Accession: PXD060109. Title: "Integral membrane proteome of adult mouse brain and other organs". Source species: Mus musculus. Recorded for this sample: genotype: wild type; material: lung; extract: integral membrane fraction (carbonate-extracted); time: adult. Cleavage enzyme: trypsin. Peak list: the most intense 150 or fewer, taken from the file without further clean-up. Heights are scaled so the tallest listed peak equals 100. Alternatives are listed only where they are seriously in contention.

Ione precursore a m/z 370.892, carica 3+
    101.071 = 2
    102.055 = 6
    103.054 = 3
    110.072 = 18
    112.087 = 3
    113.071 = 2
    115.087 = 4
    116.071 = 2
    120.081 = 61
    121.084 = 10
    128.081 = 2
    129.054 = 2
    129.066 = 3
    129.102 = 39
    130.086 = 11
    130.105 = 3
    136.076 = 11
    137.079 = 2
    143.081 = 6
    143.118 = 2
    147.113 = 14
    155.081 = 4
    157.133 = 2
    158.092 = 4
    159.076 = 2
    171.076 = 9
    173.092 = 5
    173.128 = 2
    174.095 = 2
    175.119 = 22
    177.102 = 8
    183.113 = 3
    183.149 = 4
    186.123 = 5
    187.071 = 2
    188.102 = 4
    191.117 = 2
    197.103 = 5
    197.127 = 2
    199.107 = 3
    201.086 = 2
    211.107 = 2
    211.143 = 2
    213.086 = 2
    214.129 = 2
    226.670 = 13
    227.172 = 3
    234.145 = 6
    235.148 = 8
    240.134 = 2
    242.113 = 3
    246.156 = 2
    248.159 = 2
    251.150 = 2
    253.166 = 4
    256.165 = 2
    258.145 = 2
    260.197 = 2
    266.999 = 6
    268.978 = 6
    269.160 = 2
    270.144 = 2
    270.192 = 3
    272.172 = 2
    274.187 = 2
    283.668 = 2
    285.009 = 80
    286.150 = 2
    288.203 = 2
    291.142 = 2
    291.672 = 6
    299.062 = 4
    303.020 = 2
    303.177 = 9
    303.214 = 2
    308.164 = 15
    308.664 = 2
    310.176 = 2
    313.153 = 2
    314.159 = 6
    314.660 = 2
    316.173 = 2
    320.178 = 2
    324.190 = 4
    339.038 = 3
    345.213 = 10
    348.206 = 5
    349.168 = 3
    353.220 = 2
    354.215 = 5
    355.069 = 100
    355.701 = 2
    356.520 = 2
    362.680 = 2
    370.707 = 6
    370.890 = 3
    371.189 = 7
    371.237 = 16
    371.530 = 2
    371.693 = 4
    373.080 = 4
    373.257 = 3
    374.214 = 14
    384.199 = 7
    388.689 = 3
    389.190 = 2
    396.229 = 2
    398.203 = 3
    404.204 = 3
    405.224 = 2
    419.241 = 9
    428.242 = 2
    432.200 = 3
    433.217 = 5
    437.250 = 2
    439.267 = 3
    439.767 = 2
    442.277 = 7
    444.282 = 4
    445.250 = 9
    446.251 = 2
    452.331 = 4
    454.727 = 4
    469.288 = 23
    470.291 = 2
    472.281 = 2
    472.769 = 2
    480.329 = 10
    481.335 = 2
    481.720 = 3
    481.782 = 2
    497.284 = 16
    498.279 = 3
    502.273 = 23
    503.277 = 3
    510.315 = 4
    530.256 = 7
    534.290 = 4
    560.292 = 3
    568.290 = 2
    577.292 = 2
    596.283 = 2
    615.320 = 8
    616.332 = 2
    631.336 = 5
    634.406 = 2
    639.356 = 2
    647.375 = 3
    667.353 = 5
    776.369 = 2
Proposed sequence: LRPLPGKDSK (good, 90%)
Modified residues: none; Molecular formula: C49H87N15O14; Share of listed intensity explained: 15%; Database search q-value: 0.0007; Protein: Receptor-type tyrosine-protein phosphatase gamma (Ptprg, Q05909); Residues: 890-899
Fragment matches: 112.09 Imm-R-NH3, 129.10 y1-H2O, 130.09 y1-NH3, 130.11 y1-H2O 13C, 147.11 y1, 175.12 b3-H2O++, 234.15 y2, 253.17 b2-NH3, 270.19 b2, 316.17 y6++, 349.17 y3, 370.89 precursor+++, 439.27 b8++, 439.77 b8++ 13C, 452.33 a4, 480.33 b4, 481.34 b4 13C, 534.29 y5, 631.34 y6, 634.41 b6